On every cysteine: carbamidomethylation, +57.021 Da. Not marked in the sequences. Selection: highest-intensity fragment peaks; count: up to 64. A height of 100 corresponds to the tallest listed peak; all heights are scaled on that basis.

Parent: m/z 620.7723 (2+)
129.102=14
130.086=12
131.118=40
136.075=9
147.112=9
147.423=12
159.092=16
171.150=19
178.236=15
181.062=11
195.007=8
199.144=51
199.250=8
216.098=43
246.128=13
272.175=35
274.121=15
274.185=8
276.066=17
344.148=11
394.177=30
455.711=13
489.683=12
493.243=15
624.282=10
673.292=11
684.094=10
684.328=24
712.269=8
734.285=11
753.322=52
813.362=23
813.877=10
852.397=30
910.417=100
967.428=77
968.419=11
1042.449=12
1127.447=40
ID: LCDVEMVSCK
P(correct): 99%
Alternative assignments: none found
Modifications: only the fixed ones
Molecular formula: C49H85N13O18S3
Calculated monoisotopic mass: 1239.5298 Da
Precursor error: +0.2 ppm
Bond coverage: 8 of 9
Residues whose order the peaks leave open: S8-C9
Annotation:
129.10 → y1-H2O+
130.09 → y1-NH3+
147.11 → y1+
246.13 → a2+
274.12 → b2+
394.18 → y3+
493.24 → y4+
624.28 → y5+
753.32 → y6+
852.40 → y7+
967.43 → y8+
1127.45 → y9+

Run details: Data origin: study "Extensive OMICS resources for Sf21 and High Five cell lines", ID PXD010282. The study covers Spodoptera frugiperda and Trichoplusia ni. Digest: trypsin. These are deconvoluted peaks, so an ion of higher charge, the precursor included, can appear at its 1+ m/z.